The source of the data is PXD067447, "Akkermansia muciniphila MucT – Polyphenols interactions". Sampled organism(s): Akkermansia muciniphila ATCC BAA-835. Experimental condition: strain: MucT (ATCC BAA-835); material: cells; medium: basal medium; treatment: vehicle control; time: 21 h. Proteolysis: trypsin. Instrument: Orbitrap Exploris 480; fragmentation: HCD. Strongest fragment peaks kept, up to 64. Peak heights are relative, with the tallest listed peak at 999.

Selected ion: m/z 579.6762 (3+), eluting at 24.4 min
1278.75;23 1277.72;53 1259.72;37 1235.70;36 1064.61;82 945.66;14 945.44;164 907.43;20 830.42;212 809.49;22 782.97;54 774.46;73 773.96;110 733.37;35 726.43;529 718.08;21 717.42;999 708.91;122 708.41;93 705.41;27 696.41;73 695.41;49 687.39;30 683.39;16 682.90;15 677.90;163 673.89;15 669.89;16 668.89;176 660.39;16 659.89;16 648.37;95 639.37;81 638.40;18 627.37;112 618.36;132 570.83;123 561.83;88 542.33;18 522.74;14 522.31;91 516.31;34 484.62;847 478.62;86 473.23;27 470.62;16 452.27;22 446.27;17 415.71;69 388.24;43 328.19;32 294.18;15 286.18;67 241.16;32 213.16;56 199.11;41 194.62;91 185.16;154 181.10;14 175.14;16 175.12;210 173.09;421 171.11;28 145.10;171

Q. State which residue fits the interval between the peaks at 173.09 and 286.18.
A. The observed gap, 113.09, agrees with the residue mass of leucine or isoleucine (L/I), 113.08.

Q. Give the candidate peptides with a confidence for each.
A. TALPTIGIRPTIDGRR
Match probability: 0.99

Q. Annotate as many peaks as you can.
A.
145.10	a2
171.11	int. IG
173.09	b2
175.12	y1
181.10	int. PT-H2O
194.62	y3++
199.11	int. PT
286.18	b3
388.24	y3
484.62	y13+++
522.31	y14+++
542.33	y9++
561.83	y10-H2O++
570.83	y10++
627.37	y11++
638.40	int. PTIGIR
668.89	y12-H2O++
677.90	y12++
717.42	y13-H2O++
726.43	y13++
773.96	y14-H2O++
774.46	y14-NH3++
782.97	y14++
Looks chimeric with: LVDPDCQLVR/2 at m/z 579.30, with b2 213.16, b3 328.19, y6 733.37, y7 830.42, y8 945.44